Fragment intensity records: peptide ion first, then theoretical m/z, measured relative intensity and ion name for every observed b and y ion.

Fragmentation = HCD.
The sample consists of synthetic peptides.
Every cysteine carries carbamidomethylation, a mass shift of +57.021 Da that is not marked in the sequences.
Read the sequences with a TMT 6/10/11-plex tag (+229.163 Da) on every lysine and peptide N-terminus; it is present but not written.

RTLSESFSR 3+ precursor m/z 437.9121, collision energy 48
175.119, 100 = y(1)
193.639, 21 = b(1)^2+
244.163, 7 = b(2)^2+
262.151, 37 = y(2)
300.705, 3 = b(3)^2+
344.221, 6 = b(4)^2+
386.271, 5 = b(1)
408.742, 34 = b(5)^2+
409.219, 24 = y(3)
496.251, 56 = y(4)
569.309, 2 = b(8)^2+
600.403, 4 = b(3)
625.294, 14 = y(5)
687.435, 2 = b(4)
712.326, 24 = y(6)
816.478, 6 = b(5)
825.410, 6 = y(7)
926.458, 4 = y(8)

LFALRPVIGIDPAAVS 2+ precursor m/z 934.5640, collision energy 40
205.118, 3 = y(2)
343.254, 17 = b(1)
444.245, 1 = y(5)
490.323, 9 = b(2)
561.360, 12 = b(3)
570.379, 3 = b(8)^2+
598.889, 11 = b(9)^2+
655.432, 7 = b(10)^2+
674.444, 7 = b(4)
712.945, 100 = b(11)^2+
761.471, 11 = b(12)^2+
796.990, 16 = b(13)^2+
830.545, 3 = b(5)
832.508, 5 = b(14)^2+
1196.772, 5 = b(9)
1309.856, 1 = b(10)
1424.883, 9 = b(11)

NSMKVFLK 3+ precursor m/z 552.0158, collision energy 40
344.213, 34 = b(1)
376.276, 100 = y(1)
431.245, 36 = b(2)
460.275, 52 = b(4)^2+
489.360, 57 = y(2)
509.810, 27 = b(5)^2+
546.881, 18 = y(5)^2+
562.286, 32 = b(3)
583.344, 48 = b(6)^2+
612.401, 16 = y(6)^2+
636.428, 80 = y(3)
639.886, 14 = b(7)^2+
655.917, 31 = y(7)^2+
735.497, 43 = y(4)
919.544, 12 = b(4)
1018.612, 11 = b(5)